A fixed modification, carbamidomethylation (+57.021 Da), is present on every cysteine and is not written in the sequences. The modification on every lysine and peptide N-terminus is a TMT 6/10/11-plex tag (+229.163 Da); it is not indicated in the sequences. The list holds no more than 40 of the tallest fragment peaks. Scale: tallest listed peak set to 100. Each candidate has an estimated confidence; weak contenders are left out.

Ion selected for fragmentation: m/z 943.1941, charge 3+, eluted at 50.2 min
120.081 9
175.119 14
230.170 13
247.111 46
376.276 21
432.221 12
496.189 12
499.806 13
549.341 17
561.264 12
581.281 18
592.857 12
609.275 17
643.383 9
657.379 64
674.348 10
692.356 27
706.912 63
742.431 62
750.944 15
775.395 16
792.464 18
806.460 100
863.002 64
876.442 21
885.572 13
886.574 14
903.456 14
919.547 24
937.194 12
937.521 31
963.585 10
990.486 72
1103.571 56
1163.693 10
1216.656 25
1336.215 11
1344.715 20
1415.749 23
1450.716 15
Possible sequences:
  EKPGQVSEVAQLISQTLEQER 99%
PTMs: only the fixed ones
Formula: C116[13C]8H209N31[15N]2O41
Monoisotopic mass: 2826.5493 Da
Precursor mass error: +4.0 ppm
Matched intensity: 72%
Cleavages seen: 15 of 20
From protein: Neurabin-1 (Ppp1r9a, O35867)
Protein positions: 592-612
Organism: Rattus norvegicus
Observed mass: 2826.560 Da
Assigned peaks:
120.081 9 none
175.119 14 y1
230.170 13 whole tag
247.111 46 none
376.276 21 none
432.221 12 y3
496.189 12 none
499.806 13 b5^2
549.341 17 b6^2
561.264 12 y4
581.281 18 none
592.857 12 b7^2
609.275 17 none
643.383 9 none
657.379 64 b8^2
674.348 10 y5
692.356 27 none
706.912 63 b9^2
742.431 62 b10^2
750.944 15 none
775.395 16 y6
792.464 18 none
806.460 100 b11^2
863.002 64 b12^2
876.442 21 none
885.572 13 none
886.574 14 none
903.456 14 y7
919.547 24 b13^2
937.194 12 precursor-18^3
937.521 31 precursor-17^3
963.585 10 none
990.486 72 y8
1103.571 56 y9
1163.693 10 none
1216.656 25 y10
1336.215 11 none
1344.715 20 y11
1415.749 23 y12
1450.716 15 none

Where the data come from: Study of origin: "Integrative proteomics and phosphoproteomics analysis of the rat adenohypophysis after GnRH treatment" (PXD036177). The biological material was derived from Rattus norvegicus. Experimental condition: material: adenohypophysis; multiplexed conditions: negative control and GnRH (gonadorelin) treated. Proteolytic enzyme: trypsin. Note that the data were acquired on Q Exactive HF with HCD fragmentation.